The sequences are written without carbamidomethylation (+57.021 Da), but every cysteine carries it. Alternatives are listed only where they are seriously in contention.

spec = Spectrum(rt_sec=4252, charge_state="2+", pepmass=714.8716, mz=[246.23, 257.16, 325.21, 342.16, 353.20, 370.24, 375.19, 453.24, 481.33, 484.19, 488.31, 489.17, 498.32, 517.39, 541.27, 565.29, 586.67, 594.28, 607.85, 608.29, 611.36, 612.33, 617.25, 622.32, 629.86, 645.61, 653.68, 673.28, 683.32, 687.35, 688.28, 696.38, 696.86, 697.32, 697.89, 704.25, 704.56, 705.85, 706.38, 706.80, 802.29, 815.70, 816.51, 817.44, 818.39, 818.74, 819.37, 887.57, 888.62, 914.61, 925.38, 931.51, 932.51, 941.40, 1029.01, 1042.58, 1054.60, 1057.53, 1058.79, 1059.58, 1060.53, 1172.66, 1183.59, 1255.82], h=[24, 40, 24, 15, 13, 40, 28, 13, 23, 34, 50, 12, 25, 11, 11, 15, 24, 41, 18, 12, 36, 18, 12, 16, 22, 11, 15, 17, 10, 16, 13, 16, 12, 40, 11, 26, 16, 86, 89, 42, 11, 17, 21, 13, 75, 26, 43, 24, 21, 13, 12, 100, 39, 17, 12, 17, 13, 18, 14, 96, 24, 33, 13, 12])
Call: ANALQLNSELEAR
Probability correct: 0.99
Competing matches: none in contention
Modified residues: none
Molecular formula: C59H101N19O22
Calculated monoisotopic mass: 1427.7369 Da
Precursor mass error: -5.7 ppm
Bonds covered: 10 of 12
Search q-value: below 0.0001
Species: Prymnesium parvum
Measured neutral mass: 1427.729 Da
Stretches of unproven order: A1-N2, A12-R13
Peak annotations: 246.23 y(2), 375.19 y(3), 488.31 y(4), 617.25 y(5), 704.25 y(6), 818.39 y(7), 931.51 y(8), 1059.58 y(9), 1172.66 y(10), 622.32 y(11)^2, 257.16 b(3), 370.24 b(4), 498.32 b(5), 611.36 b(6), 941.40 b(9), 1054.60 b(10), 1183.59 b(11), 687.35 y(6)-NH3, 1042.58 y(9)-NH3, 353.20 b(4)-NH3, 481.33 b(5)-NH3, 342.16 a(4), 705.85 precursor-H2O^2, 489.17 y(4) 13C, 612.33 b(6) 13C, 932.51 y(8) 13C, 1060.53 y(9) 13C

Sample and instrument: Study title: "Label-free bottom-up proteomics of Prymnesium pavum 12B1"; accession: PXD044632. Derived from Prymnesium parvum. The sample: strain: 12B1; material: lyophilized cell pellet; extract: tryptic peptides (urea/SDS lysate). The proteins underwent trypsin digestion. Acquisition details: instrument Orbitrap Fusion, fragmentation CID. Expect fragment mass errors of up to 0.5 m/z.